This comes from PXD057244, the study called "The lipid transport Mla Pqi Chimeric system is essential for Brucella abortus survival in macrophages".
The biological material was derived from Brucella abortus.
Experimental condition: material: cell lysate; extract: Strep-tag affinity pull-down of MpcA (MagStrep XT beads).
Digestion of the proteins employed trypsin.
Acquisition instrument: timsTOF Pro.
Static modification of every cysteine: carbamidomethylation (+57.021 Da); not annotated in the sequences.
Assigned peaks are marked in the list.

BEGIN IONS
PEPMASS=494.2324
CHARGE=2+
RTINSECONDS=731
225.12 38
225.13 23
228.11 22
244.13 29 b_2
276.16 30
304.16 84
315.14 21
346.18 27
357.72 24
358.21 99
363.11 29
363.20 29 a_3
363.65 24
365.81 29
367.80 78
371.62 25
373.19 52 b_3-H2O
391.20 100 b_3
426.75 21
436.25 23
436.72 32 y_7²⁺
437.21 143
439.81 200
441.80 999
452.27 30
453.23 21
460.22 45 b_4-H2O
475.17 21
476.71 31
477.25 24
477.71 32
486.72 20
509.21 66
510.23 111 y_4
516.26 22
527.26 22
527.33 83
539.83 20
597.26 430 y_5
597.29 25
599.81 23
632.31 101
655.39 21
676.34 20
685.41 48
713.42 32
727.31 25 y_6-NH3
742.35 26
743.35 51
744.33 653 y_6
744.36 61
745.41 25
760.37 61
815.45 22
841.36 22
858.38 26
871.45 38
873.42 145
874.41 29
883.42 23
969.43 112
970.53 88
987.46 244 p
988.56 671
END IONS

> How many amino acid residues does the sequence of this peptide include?
Peptide length = 8 residues.

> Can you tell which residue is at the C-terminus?
R = arginine.

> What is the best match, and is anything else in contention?
DKFSGYDR (very high, 99%)

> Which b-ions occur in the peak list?
b2 and b3.

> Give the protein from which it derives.
LPS-assembly protein LptD (lptD, Q57E55), residues 578 to 585.

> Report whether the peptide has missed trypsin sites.
Missed after K2; count 1.